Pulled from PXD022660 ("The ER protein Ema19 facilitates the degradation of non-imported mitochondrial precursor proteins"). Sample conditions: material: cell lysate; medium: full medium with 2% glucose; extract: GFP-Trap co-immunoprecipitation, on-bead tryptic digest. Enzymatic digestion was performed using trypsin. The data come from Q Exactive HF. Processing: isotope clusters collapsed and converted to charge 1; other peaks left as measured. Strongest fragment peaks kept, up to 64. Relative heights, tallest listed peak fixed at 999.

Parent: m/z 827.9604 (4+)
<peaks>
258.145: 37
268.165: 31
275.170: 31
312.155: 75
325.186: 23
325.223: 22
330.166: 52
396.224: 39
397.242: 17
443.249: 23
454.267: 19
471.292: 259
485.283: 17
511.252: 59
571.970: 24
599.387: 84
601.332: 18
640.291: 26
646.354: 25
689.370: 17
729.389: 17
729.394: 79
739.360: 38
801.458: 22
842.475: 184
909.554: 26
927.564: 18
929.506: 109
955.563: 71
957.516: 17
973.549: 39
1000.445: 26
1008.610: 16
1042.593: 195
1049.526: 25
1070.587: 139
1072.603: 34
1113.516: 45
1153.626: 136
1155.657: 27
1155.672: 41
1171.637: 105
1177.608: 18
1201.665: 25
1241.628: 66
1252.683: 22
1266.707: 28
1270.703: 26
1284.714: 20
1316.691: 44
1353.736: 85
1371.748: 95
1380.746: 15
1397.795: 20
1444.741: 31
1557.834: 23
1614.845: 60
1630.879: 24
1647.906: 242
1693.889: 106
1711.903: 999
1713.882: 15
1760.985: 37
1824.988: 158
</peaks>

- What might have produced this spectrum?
  SLPVKEFQIIDTLLPGLQDEVM[+15.9949]NIKPVQK (99%)

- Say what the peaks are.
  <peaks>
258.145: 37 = y2-17
268.165: 31 = int LPG
275.170: 31 = y2
312.155: 75 = int IDT-18
325.186: 23 = y8(3+)
325.223: 22 = int PVK
330.166: 52 = int IDT
396.224: 39 = int PGLQ
397.242: 17 = b4
443.249: 23 = int IIDT
454.267: 19 = y4-17
471.292: 259 = y4
485.283: 17 = ?
511.252: 59 = int PGLQD
571.970: 24 = ?
599.387: 84 = y5
601.332: 18 = y10(2+)
640.291: 26 = int PGLQDE
646.354: 25 = ?
689.370: 17 = ?
729.389: 17 = ?
729.394: 79 = int PVKEFQ
739.360: 38 = ?
801.458: 22 = b7
842.475: 184 = ?
909.554: 26 = y8-64
927.564: 18 = ?
929.506: 109 = b8
955.563: 71 = ?
957.516: 17 = ?
973.549: 39 = y8
1000.445: 26 = ?
1008.610: 16 = ?
1042.593: 195 = b9
1049.526: 25 = ?
1070.587: 139 = ?
1072.603: 34 = y9
1113.516: 45 = ?
1153.626: 136 = ?
1155.657: 27 = ?
1155.672: 41 = b10
1171.637: 105 = ?
1177.608: 18 = ?
1201.665: 25 = y10
1241.628: 66 = ?
1252.683: 22 = b11-18
1266.707: 28 = ?
1270.703: 26 = b11
1284.714: 20 = ?
1316.691: 44 = y11
1353.736: 85 = b12-18
1371.748: 95 = b12
1380.746: 15 = y12-64
1397.795: 20 = ?
1444.741: 31 = y12
1557.834: 23 = y13
1614.845: 60 = y14
1630.879: 24 = ?
1647.906: 242 = y15-64
1693.889: 106 = y15-18
1711.903: 999 = y15
1713.882: 15 = ?
1760.985: 37 = y16-64
1824.988: 158 = y16
</peaks>

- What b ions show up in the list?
  b4, b7, b8, b9, b10, b11 and b12.

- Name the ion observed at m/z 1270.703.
  m/z 1270.703 represents b11, namely the first 11 residues (SLPVKEFQIID), charge 1+.

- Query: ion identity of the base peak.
  The ion y15 gives the peak at m/z 1711.903; it corresponds to the last 15 residues (PGLQDEVMNIKPVQK), charge 1+.